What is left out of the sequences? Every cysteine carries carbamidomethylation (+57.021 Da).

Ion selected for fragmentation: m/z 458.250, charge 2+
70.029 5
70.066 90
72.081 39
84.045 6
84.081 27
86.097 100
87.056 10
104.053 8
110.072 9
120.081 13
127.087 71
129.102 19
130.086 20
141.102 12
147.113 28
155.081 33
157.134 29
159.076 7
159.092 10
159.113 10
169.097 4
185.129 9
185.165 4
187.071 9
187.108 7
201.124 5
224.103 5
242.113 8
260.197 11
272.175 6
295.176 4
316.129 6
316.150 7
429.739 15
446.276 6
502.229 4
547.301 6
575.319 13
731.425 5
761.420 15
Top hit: GPSVEWIK
P(correct): 0.99
Theoretical neutral mass: 914.4862 Da
Explained intensity: 80%
Backbone bonds with an ion: 7 of 7
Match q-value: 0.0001
Source protein: UTP--glucose-1-phosphate uridylyltransferase (ugp2b, A0A8C4FEI9)
Protein's organism: Dicentrarchus labrax
Stretches of unproven order: none
Matched peaks: 70.066 (imm P); 72.081 (imm V); 84.045 (imm E-H2O); 84.081 (imm K-NH3); 86.097 (imm L/I); 127.087 (a2); 129.102 (y1-H2O); 130.086 (y1-NH3); 147.113 (y1); 155.081 (b2); 159.092 (imm W); 159.113 (internal-SV-CO); 169.097 (internal-SV-H2O); 187.108 (internal-SV); 224.103 (b3-H2O); 242.113 (b3); 260.197 (y2); 316.129 (internal-EW); 316.150 (internal-SVE); 429.739 (y7 2+); 446.276 (y3); 502.229 (internal-SVEW); 575.319 (y4); 761.420 (y6)

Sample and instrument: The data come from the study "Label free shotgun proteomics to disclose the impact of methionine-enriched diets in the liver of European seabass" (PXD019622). Biological source: Dicentrarchus labrax. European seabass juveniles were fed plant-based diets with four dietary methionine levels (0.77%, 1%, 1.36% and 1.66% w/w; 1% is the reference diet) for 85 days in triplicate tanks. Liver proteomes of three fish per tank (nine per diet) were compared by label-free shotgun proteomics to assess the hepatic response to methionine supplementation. Sample details: material: liver; time: 85 days of feeding. enzyme=trypsin. Source instrument: Q Exactive.